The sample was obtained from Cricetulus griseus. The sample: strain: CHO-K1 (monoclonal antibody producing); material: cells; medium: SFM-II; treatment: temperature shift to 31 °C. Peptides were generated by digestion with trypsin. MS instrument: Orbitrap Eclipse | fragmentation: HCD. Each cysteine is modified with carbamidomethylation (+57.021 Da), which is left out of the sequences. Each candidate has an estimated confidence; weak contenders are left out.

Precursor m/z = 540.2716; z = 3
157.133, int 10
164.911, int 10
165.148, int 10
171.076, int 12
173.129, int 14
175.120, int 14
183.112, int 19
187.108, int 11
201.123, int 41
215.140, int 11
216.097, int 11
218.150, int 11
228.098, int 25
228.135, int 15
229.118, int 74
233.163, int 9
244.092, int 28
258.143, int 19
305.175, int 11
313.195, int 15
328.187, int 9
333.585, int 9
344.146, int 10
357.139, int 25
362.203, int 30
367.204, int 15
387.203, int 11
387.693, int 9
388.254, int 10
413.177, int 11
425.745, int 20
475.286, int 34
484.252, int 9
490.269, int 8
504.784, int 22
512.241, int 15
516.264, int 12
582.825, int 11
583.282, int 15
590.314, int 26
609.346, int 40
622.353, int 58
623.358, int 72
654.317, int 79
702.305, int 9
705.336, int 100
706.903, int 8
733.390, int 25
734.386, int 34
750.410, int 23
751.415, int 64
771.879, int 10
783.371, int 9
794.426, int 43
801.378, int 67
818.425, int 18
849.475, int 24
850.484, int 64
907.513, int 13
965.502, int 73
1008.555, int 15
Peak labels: [(171.076, "b2-H2O"), (258.143, "y2-NH3"), (344.146, "LDD internal"), (362.203, "y3"), (413.177, "b4"), (475.286, "y4"), (484.252, "a5"), (512.241, "b5"), (583.282, "b6"), (590.314, "y5"), (654.317, "b7"), (705.336, "y6"), (783.371, "b8-H2O"), (801.378, "b8"), (818.425, "y7"), (965.502, "y8")]
Shortlist:
  STSHVAAFLDDLSQK [firm, 99%]
Formula: C70H111N19O25; Theoretical neutral mass: 1617.7999 Da; Precursor error: -4.2 ppm; Explained intensity: 34%; Bonds covered: 9 of 14; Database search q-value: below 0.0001; Neutral mass: 1617.793 Da
Further peaks fit a co-eluting peptide: LDVQFSGLAK, 2+, precursor 539.30. Ions: y2 218.150, b2 229.118, b3 328.187, y4 388.254, y6 622.353, y7 750.410, y8 849.475